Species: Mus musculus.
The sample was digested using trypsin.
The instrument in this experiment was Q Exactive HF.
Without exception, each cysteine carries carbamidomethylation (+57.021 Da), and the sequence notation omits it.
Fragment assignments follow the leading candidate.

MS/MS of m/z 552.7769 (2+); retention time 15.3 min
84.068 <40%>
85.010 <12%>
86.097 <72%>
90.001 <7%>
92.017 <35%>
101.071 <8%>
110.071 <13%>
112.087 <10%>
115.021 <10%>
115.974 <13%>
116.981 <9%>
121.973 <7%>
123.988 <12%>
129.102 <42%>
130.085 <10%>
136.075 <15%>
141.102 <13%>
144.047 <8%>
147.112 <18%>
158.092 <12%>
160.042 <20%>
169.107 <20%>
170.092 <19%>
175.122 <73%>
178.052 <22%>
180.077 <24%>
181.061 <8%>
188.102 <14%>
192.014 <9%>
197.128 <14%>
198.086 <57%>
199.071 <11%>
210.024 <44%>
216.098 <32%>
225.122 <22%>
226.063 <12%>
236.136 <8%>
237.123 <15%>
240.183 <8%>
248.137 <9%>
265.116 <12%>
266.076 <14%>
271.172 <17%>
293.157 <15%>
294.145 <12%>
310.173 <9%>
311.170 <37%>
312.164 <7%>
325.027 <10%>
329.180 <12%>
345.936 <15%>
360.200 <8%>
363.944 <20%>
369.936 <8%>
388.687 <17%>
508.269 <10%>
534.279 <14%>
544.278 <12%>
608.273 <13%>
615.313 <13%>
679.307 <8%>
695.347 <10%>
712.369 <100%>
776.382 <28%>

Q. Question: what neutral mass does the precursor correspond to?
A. Multiplying (m/z − 1.00728) by 2 gives a neutral mass of 1103.539 Da.

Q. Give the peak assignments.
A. 175.122 [y1 +R] | 360.200 [y3 +NA] | 608.273 [y5 +TM(+15.99)] | 679.307 [y6 +A] | 776.382 [y7 +P] | 388.687 [y7++] | 216.098 [b2 +QS] | 329.180 [b3 +I] | 158.092 [y1-NH3] | 544.278 [y5-CH4SO] | 712.369 [y7-CH4SO] | 198.086 [b2-H2O] | 199.071 [b2-NH3] | 311.170 [b3-H2O] | 101.071 [a1] | 188.102 [a2] | 86.097 [imm(L/I)] | 112.087 [imm(R-NH3)]

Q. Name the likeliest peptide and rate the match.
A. QSIPATM(+15.99)NAR
Certainty: high, 99%

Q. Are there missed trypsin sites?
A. There are none.

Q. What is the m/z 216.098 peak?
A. Peak m/z 216.098 -> b2: the first 2 residues (QS), charge 1+.

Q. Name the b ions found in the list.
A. b2 and b3.

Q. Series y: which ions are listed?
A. y1, y3, y5, y6 and y7.